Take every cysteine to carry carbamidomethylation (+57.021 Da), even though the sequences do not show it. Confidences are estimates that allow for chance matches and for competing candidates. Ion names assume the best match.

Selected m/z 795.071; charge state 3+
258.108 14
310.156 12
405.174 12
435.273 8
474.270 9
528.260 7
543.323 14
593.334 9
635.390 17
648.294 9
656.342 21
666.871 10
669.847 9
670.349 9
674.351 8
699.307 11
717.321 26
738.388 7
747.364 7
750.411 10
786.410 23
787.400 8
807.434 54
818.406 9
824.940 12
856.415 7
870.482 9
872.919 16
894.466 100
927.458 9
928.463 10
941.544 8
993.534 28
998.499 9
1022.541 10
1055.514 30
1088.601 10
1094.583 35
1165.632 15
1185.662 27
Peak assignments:
435.27 y3 +FLR
635.39 y5 +TV
750.41 y6 +D
807.43 y7 +G
894.47 y8 +S
993.53 y9 +V
1094.58 y10 +T
1165.63 y11 +A
717.32 b7
927.46 b9 +PL
998.50 b10 +A
1055.51 b11 +G
824.94 y16-H2O++
699.31 b7-H2O
928.46 b9 iso1
Top hit: LEGGCTVPLAGYATVSGDTVFLR 99%
Chemical formula: C105H167N27O34S
Theoretical neutral mass: 2382.1889 Da
Matched intensity: 57%
Backbone bonds with an ion: 12 of 22
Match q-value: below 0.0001
Species: Myxococcus xanthus
Measured neutral mass: 2382.191 Da
Order not shown by the fragments: L1-V7, P8-L9, T19-V20, F21-R23
Apparently also in the isolation window: QEFPFAEVVPISAR (2+, m/z 795.42): b2 258.11, b3 405.17, y5 543.32, y9 941.54, y10 1088.60, y11 1185.66

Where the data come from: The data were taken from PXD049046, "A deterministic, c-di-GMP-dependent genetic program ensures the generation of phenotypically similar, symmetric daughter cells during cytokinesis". Sample source (organism): Myxococcus xanthus. The sample: material: cells; treatment: biotin 100 µM and cephalexin 35 µg/ml; time: 4 h; medium: 1% CTT liquid medium; extract: streptavidin enrichment of biotinylated proteins, on-bead tryptic digest. The digest was prepared with trypsin. How were the spectra acquired? On Orbitrap Exploris 480, using HCD.